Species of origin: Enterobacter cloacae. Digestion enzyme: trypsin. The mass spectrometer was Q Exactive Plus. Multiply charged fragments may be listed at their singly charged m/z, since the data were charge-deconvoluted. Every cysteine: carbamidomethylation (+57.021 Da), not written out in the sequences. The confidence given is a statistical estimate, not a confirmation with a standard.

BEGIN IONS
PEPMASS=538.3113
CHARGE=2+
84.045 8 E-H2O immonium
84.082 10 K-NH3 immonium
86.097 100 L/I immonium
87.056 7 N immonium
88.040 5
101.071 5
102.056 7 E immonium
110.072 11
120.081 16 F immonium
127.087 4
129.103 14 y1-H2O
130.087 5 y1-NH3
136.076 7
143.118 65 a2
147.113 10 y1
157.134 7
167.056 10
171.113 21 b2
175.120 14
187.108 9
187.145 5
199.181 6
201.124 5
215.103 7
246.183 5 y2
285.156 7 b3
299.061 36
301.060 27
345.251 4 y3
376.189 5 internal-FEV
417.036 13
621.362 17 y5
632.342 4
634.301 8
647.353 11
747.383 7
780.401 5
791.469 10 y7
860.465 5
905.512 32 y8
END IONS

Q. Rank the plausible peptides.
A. AVNGLFEVVK [99%]

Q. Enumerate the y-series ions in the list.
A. y1, y2, y3, y5, y7 and y8.